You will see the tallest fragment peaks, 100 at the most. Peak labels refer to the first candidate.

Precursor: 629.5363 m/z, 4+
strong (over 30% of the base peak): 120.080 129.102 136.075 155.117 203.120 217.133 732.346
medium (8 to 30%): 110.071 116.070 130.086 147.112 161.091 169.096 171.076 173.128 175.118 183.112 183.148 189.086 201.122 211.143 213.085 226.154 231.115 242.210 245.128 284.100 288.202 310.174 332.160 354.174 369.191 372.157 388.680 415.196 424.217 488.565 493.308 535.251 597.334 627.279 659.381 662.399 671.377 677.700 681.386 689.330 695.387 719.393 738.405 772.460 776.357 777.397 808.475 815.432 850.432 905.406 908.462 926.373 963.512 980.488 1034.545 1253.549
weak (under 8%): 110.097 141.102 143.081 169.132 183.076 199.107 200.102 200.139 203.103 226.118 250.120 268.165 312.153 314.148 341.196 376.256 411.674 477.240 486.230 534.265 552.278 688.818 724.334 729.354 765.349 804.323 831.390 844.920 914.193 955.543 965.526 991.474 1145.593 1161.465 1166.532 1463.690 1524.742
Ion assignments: 110.071: imm H, 120.080: imm F, 129.102: y1-H2O, 130.086: y1-NH3, 136.075: imm Y, 147.112: y1, 310.174: y2, 314.148: internal PFS-H2O, 332.160: internal PFS, 388.680: y6 2+, 424.217: y3, 488.565: y12 3+, 534.265: y4-H2O, 535.251: y4-NH3, 552.278: y4, 627.279: y10 2+, 689.330: y5, 732.346: y12 2+, 776.357: y6, 831.390: y14-NH3 2+, 905.406: y7, 1166.532: y9, 1253.549: y10, 1463.690: y12
Top candidate: (ac)-MPFSTAC(cam)NTPLSNFESHQNYK [good]
Modifications: acetylation on the N-terminus and carbamidomethylation on C7
Monoisotopic mass: 2514.0944 Da
From protein: Isoleucine--tRNA ligase, cytoplasmic (IARS1, P41252)
Protein positions: 179-199
Neutral mass: 2514.116 Da

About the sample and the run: Taxonomy: Homo sapiens. Peptides were fragmented with HCD.